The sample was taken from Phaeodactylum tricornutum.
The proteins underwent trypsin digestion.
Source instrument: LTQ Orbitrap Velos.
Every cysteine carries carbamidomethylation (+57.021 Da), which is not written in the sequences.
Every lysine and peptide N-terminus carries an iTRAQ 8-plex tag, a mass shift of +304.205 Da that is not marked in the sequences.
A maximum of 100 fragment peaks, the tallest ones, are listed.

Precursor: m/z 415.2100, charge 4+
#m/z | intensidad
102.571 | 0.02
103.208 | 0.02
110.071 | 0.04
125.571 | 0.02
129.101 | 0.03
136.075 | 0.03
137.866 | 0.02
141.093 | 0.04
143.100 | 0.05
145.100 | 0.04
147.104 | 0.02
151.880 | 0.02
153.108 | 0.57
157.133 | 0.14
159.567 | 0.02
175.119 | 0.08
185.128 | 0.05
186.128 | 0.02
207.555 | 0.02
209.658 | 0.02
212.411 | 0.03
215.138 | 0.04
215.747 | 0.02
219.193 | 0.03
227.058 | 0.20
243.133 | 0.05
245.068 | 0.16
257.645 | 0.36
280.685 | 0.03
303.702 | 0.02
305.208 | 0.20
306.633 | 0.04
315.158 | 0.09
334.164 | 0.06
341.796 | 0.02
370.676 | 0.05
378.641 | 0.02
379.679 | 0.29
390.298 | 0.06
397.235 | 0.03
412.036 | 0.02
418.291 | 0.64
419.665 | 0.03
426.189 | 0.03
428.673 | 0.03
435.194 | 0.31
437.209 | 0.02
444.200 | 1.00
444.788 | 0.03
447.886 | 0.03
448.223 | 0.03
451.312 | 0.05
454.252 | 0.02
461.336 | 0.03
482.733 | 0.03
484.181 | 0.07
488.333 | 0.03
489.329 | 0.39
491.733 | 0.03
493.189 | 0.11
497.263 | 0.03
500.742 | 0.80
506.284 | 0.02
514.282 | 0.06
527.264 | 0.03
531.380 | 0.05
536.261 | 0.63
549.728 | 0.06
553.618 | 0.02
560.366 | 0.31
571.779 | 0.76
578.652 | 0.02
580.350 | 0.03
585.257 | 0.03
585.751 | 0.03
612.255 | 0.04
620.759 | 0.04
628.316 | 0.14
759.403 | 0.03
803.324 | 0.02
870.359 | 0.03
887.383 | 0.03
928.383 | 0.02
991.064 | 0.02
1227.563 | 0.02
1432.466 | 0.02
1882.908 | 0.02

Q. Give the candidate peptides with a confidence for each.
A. LAAIEEDGGS(+79.97)RR
Reliability: very strong

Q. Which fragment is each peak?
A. y8-H3PO4++ = 444.200, y9-H3PO4++ = 500.742, y11-H3PO4++ = 571.779, b1 = 418.291, y10-H3PO4++ = 536.261, b2 = 489.329, y5-H3PO4++ = 257.645, b3 = 560.366, y7-H3PO4++ = 379.679, cleaved tag = 305.208, int(AI-CO) = 157.133, y8++ = 493.189, y6-H3PO4++ = 315.158, y1 = 175.119, y8-H2O++ = 484.181, y9++ = 549.728, a1 = 390.298, y5-H3PO4 = 514.282, int(AI) = 185.128, int(IE) = 243.133, y5++ = 306.633, y5 = 612.255, int(IE-CO) = 215.138, y11++ = 620.759, y8-H3PO4 = 887.383, y7-H2O++ = 419.665, a2 = 461.336, y7++ = 428.673, y10++ = 585.257

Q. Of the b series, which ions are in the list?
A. b1, b2 and b3.